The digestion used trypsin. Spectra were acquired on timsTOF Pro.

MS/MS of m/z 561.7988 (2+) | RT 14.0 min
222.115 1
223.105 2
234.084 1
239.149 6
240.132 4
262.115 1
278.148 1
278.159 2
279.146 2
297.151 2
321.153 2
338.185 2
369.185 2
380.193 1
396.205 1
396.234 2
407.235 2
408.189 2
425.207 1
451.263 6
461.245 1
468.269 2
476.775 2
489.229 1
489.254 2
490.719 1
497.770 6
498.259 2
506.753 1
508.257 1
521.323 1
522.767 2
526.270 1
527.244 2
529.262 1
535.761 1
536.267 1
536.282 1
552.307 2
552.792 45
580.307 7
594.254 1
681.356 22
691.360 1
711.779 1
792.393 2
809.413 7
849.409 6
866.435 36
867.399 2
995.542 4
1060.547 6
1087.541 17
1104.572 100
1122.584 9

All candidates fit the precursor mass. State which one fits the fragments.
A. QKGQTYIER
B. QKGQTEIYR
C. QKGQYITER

It's B: QKGQTEIYR. The b and y ions that match come to 5 for A, 7 for B and 4 for C.

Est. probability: 99%
Peak labels:
m/z 338.185: y2
m/z 451.263: y3
m/z 580.307: y4
m/z 681.356: y5
m/z 809.413: y6
m/z 866.435: y7
m/z 497.770: y8^2
m/z 321.153: y2-17
m/z 792.393: y6-17
m/z 396.205: y6-18^2
m/z 849.409: y7-17
m/z 489.254: y8-17^2
m/z 239.149: b2-18
m/z 240.132: b2-17
m/z 297.151: b3-17
m/z 425.207: b4-17
m/z 552.792: precursor-18^2
m/z 1122.584: precursor